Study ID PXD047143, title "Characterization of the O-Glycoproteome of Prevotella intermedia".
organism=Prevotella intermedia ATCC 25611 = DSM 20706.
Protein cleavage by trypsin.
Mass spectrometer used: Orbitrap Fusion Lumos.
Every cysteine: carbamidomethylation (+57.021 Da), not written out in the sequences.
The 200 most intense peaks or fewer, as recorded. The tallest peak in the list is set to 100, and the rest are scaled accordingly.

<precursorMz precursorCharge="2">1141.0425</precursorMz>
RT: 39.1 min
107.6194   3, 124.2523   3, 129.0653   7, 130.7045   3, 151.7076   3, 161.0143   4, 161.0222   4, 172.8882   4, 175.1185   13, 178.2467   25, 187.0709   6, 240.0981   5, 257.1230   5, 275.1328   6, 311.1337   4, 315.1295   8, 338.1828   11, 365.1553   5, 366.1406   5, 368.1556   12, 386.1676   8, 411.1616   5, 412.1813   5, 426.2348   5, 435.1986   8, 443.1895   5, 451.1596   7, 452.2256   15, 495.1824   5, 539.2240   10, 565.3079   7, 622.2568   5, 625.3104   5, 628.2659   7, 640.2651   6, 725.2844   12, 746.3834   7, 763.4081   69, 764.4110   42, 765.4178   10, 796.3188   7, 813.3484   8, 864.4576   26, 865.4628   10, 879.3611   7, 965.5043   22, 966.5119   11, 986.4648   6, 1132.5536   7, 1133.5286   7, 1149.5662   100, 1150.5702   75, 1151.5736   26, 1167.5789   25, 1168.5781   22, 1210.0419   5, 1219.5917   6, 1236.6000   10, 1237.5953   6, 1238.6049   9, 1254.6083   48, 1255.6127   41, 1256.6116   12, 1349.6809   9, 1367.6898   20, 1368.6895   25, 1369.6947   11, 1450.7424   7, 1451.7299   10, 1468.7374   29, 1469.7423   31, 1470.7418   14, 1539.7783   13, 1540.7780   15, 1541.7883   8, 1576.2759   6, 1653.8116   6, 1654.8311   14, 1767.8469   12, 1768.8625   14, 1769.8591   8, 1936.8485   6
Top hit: AGEQGANNATLSW(ox)TTPTLNYR, probability 90%
Mods: oxidation on W13
Monoisotopic mass: 2280.0771 Da
Precursor error: -2.9 ppm
Share of listed intensity explained: 83%
Bond coverage: 17 of 20
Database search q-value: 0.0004
Measured neutral mass: 2280.070 Da
Order not fixed by the main ion series: A1-G2, E3-Q4, P16-T17
Explained peaks: 129.0653 (b2); 175.1185 (y1); 187.0709 (int GE); 240.0981 (b3-H2O); 257.1230 (int QGA); 315.1295 (int GEQ); 338.1828 (y2); 368.1556 (b4-H2O); 386.1676 (b4); 426.2348 (int PTLN); 435.1986 (y3-NH3); 443.1895 (b5); 452.2256 (y3); 565.3079 (y4); 628.2659 (b7); 725.2844 (b8-NH3); 746.3834 (y6-NH3); 763.4081 (y6); 764.4110 (y6 isotope); 765.4178 (y6 2nd isotope); 796.3188 (b9-NH3); 813.3484 (b9); 864.4576 (y7); 865.4628 (y7 isotope); 965.5043 (y8); 966.5119 (y8 isotope); 1149.5662 (y9-H2O); 1150.5702 (y9-H2O isotope); 1151.5736 (y9-H2O 2nd isotope); 1167.5789 (y9); 1168.5781 (y9 isotope); 1236.6000 (y10-H2O); 1237.5953 (y10-H2O isotope); 1254.6083 (y10); 1255.6127 (y10 isotope); 1256.6116 (y10 2nd isotope); 1349.6809 (y11-H2O); 1367.6898 (y11); 1368.6895 (y11 isotope); 1369.6947 (y11 2nd isotope); 1450.7424 (y12-H2O); 1451.7299 (y12-NH3); 1468.7374 (y12); 1469.7423 (y12 isotope); 1470.7418 (y12 2nd isotope); 1539.7783 (y13); 1540.7780 (y13 isotope); 1541.7883 (y13 2nd isotope); 1653.8116 (y14); 1767.8469 (y15); 1768.8625 (y15 isotope); 1769.8591 (y15 2nd isotope)